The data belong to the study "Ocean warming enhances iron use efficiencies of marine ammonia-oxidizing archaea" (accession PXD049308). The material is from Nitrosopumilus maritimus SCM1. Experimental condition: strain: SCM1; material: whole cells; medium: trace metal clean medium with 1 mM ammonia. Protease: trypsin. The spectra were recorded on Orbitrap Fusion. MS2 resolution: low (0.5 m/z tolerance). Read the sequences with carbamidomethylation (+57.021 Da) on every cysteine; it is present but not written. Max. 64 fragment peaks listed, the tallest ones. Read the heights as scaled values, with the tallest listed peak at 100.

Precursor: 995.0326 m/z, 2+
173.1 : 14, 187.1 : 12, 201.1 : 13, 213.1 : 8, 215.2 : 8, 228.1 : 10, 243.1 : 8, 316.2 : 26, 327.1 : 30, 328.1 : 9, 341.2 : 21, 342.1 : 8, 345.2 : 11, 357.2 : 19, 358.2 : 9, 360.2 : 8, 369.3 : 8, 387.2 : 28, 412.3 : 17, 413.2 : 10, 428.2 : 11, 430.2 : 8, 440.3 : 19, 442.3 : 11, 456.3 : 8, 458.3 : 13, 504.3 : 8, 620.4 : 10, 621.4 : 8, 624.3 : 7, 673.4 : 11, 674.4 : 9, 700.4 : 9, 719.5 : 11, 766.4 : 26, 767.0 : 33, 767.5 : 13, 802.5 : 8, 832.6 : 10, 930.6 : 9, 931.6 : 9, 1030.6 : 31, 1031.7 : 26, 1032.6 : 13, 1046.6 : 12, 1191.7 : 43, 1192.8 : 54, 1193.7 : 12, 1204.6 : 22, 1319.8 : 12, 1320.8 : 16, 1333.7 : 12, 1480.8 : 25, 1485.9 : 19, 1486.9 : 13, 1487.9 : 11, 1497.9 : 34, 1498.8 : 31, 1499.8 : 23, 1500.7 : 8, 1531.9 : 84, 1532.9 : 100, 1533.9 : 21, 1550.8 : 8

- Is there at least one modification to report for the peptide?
  None.

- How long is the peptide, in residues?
  Residues: 20.

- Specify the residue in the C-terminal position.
  Lysine, i.e. K.

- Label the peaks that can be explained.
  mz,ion
620.4,y(6)
719.5,y(7)
832.6,y(8)
1191.7,y(11)
1319.8,y(13)
1531.9,y(15)
766.4,y(15)(2+)
201.1,b(2)
316.2,b(3)
387.2,b(4)
458.3,b(5)
228.1,y(2)-18
369.3,b(4)-18
440.3,b(5)-18
173.1,a(2)
430.2,a(5)
1532.9,y(15) isotope

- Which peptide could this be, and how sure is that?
  SIDAAPDGAPYVIVSLSSVK, probability 0.99

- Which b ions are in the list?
  b2, b3, b4 and b5.

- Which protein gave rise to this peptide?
  Uncharacterized protein (Nmar_0417, A9A5B4), residues 24 to 43.

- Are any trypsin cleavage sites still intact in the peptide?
  Zero missed sites.